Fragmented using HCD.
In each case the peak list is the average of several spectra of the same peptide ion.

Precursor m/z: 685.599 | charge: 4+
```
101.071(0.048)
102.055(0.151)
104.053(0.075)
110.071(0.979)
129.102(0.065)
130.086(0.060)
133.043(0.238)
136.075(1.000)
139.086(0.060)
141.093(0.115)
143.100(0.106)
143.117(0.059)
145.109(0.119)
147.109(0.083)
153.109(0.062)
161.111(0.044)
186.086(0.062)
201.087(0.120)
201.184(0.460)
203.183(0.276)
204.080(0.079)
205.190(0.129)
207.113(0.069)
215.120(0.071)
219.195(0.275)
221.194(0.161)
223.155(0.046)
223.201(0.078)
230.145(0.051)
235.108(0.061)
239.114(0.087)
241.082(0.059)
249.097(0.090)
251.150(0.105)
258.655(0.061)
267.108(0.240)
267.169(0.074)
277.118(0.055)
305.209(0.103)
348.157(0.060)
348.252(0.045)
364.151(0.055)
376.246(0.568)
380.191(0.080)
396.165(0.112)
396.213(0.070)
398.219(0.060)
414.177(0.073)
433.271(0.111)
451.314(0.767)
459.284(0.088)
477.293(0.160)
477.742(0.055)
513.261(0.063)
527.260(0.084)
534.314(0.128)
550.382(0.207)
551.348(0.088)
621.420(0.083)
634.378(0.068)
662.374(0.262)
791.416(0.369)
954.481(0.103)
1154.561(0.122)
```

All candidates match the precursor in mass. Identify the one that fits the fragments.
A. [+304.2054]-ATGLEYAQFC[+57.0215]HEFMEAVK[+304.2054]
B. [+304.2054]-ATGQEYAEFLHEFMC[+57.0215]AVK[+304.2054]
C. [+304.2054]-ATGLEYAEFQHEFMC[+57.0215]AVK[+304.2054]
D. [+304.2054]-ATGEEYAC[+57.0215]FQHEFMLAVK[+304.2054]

B. In terms of matched b and y ions, the counts are 6 for A, 10 for B, 6 for C and 7 for D.

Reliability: 99%
Annotation: imm(Q) (101.07) | imm(E) (102.06) | imm(M) (104.05) | imm(H) (110.07) | imm(C(cam)) (133.04) | imm(Y) (136.08) | GQ internal (186.09) | AE internal (201.09) | YA-CO internal (207.11) | LH-CO internal (223.16) | YA internal (235.11) | HE-CO internal (239.11) | HE-H2O internal (249.10) | LH internal (251.15) | HE internal (267.11) | EF internal (277.12) | whole tag (305.21) | AEF internal (348.16) | a(1) (348.25) | EYA internal (364.15) | b(1) (376.25) | LHE internal (380.19) | HEF-H2O internal (396.17) | FLH internal (398.22) | HEF internal (414.18) | y(1) (451.31) | b(2)-H2O (459.28) | b(2) (477.29) | EFLH internal (527.26) | b(3) (534.31) | y(2) (550.38) | y(3) (621.42) | a(4) (634.38) | b(4) (662.37) | b(5) (791.42) | b(6) (954.48) | b(8) (1154.56)